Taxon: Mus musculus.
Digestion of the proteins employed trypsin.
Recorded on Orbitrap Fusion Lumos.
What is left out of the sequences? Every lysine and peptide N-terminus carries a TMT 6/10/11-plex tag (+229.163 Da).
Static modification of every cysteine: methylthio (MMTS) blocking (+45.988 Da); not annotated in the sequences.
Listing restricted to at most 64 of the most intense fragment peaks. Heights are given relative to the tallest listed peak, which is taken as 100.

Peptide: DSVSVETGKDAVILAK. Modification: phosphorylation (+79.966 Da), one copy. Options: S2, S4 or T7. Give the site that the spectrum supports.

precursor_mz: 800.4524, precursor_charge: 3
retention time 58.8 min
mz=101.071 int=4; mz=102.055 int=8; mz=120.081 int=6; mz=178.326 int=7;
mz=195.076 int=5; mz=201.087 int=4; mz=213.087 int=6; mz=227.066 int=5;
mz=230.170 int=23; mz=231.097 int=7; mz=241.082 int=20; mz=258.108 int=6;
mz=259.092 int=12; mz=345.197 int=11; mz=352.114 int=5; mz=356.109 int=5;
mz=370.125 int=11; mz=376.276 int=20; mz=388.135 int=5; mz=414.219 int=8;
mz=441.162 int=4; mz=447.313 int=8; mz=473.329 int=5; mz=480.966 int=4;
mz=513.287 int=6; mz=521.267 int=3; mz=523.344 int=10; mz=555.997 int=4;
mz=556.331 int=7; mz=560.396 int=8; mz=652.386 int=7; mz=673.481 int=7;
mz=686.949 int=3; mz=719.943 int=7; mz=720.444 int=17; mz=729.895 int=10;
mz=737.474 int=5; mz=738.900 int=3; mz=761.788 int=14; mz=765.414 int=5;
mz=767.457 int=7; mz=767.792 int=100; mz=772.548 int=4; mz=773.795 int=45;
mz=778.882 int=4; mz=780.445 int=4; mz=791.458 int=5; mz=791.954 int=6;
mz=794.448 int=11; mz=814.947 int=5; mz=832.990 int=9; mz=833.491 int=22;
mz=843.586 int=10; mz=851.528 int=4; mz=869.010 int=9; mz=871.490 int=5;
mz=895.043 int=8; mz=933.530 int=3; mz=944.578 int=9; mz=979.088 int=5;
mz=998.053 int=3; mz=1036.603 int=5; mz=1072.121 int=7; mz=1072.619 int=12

The modified site is S2, giving DS[Phospho]VSVETGKDAVILAK. y13 2+ at 895.043 and y14 2+ at 944.578 will fit S2 but will not fit S4. y10 2+ at 737.474, y13 2+ at 895.043 and y14 2+ at 944.578: consistent with S2, not with T7.

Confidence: almost certain, 98%
Fragment assignments: 102.06: immonium E; 213.09: int(ET-H2O); 230.17: intact tag; 231.10: int(ET); 345.20: b1; 376.28: y1; 414.22: b2-H3PO4; 447.31: y2; 513.29: b3-H3PO4; 560.40: y3; 673.48: y4; 686.95: y9 2+; 729.90: b10-H3PO4 2+; 737.47: y10 2+; 765.41: b11-H3PO4 2+; 767.79: p-H3PO4 3+; 772.55: y5; 778.88: b10 2+; 794.45: p-H2O 3+; 814.95: b12-H3PO4 2+; 843.59: y6; 851.53: y12 2+; 871.49: b13-H3PO4 2+; 895.04: y13 2+; 944.58: y14 2+; 979.09: y15-H3PO4 2+